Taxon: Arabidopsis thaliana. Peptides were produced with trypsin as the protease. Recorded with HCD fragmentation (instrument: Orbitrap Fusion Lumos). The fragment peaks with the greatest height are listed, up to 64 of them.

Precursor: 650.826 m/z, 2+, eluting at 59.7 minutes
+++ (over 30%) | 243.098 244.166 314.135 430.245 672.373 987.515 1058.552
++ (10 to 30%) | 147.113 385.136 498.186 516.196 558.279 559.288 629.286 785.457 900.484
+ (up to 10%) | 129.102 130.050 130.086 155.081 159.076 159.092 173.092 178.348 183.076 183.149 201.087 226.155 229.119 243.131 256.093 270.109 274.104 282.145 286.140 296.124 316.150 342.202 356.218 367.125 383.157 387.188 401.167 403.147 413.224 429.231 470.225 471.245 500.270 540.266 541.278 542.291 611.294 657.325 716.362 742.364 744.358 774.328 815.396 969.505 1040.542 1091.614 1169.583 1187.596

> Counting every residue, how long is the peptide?
Number of residues: 11.

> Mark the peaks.
147.113,y1
244.166,y2
430.245,y3
559.288,y4
672.373,y5
785.457,y6
900.484,y7
987.515,y8
1058.552,y9
1187.596,y10
243.098,b2
314.135,b3
401.167,b4
516.196,b5
742.364,b7
129.102,y1-H2O
130.086,y1-NH3
226.155,y2-H2O
541.278,y4-H2O
969.505,y8-H2O
1040.542,y9-H2O
1169.583,y10-H2O
296.124,b3-H2O
383.157,b4-H2O
498.186,b5-H2O
286.140,a3
159.076,internal AS
173.092,internal EA-CO
183.076,internal EA-H2O
201.087,internal EA
229.119,internal DL
256.093,internal ASD-H2O
274.104,internal ASD
316.150,internal SDL
342.202,internal DLL
356.218,internal LLE
387.188,internal ASDL
403.147,internal EASD
471.245,internal DLLE
159.092,W immonium

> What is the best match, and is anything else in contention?
* [Acetyl]-AEASDLLEWPK - 99%

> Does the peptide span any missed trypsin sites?
Zero.